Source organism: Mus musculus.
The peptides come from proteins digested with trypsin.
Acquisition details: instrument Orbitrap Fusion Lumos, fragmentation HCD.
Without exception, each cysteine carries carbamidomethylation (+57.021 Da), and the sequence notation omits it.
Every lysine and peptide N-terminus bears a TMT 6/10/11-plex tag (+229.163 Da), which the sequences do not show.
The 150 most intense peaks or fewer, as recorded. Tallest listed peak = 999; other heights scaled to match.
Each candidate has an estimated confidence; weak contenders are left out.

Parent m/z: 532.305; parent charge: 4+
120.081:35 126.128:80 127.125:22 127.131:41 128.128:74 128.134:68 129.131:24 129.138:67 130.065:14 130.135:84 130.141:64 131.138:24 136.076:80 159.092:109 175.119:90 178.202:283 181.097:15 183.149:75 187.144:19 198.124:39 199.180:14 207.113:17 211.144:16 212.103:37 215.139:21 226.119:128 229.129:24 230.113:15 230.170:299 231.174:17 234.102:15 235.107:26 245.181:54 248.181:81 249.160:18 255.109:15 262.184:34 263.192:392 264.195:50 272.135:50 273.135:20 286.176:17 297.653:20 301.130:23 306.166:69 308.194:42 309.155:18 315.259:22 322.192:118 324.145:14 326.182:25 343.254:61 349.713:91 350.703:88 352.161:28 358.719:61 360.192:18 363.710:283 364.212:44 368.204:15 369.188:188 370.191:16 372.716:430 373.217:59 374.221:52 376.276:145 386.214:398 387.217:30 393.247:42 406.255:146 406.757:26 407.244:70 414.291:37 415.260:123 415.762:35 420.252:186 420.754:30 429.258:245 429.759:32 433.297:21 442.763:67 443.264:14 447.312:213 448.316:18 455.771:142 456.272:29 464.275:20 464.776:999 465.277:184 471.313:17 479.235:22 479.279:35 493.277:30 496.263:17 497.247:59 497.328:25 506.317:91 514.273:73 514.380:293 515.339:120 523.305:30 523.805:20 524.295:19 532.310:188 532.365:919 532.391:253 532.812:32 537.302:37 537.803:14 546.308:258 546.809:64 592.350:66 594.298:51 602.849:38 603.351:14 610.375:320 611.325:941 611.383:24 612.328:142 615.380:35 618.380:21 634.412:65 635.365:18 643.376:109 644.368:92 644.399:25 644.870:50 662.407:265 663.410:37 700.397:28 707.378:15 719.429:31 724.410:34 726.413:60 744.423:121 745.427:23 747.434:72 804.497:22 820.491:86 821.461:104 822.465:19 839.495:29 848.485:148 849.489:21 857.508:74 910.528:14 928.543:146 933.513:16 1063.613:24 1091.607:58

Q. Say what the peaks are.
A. 175.119 = y1 +R, 386.214 = y3 +PN, 514.273 = y4 +Q, 611.325 = y5 +P, 306.166 = y5++, 724.410 = y6 +L, 821.461 = y7 +P, 343.254 = b1 +I, 506.317 = b2 +Y, 643.376 = b3 +H, 322.192 = b3++, 744.423 = b4 +T, 372.716 = b4++, 857.508 = b5 +I, 429.258 = b5++, 928.543 = b6 +A, 464.776 = b6++, 1091.607 = b7 +Y, 546.308 = b7++, 602.849 = b8++ +L, 272.135 = y2-NH3, 368.204 = y3-H2O, 369.188 = y3-NH3, 496.263 = y4-H2O, 497.247 = y4-NH3, 594.298 = y5-NH3, 297.653 = y5-NH3++, 707.378 = y6-NH3, 726.413 = b4-H2O, 363.710 = b4-H2O++, 839.495 = b5-H2O, 420.252 = b5-H2O++, 910.528 = b6-H2O, 455.771 = b6-H2O++, 537.302 = b7-H2O++, 644.368 = b9-H2O++, 315.259 = a1, 615.380 = a3, 1063.613 = a7, 183.149 = PL-CO internal, 187.144 = TI-CO internal, 198.124 = PQ-CO internal, 207.113 = AY-CO internal, 211.144 = PL internal, 212.103 = PN internal, 215.139 = TI internal, 226.119 = PQ internal, 235.107 = AY internal, 273.135 = YH-CO internal, 286.176 = TIA internal, 301.130 = YH internal, 308.194 = PLP internal, 136.076 = Y immonium, 230.170 = whole tag, 126.128 = reporter ion, 127.125 = reporter ion, 127.131 = reporter ion, 128.128 = reporter ion, 128.134 = reporter ion, 129.131 = reporter ion, 129.138 = reporter ion, 130.135 = reporter ion, 130.141 = reporter ion, 131.138 = reporter ion, 231.174 = whole tag isotope, 364.212 = b4-H2O++ isotope, 370.191 = y3-NH3 isotope, 373.217 = b4++ isotope, 387.217 = y3 isotope, 420.754 = b5-H2O++ isotope, 429.759 = b5++ isotope, 456.272 = b6-H2O++ isotope, 465.277 = b6++ isotope, 537.803 = b7-H2O++ isotope, 546.809 = b7++ isotope, 603.351 = b8++ isotope, 612.328 = y5 isotope, 644.870 = b9-H2O++ isotope, 745.427 = b4 isotope, 822.465 = y7 isotope

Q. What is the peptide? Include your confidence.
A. IYHTIAYLTPLPQPNR (confident, 99%)
Probable co-eluting peptide: LATFWHYAK, 3+, precursor 532.31. Ions: 376.276 = y1, 414.291 = b2, 447.312 = y2, 515.339 = b3, 610.375 = y3, 662.407 = b4, 747.434 = y4, 848.485 = b5, 933.513 = y5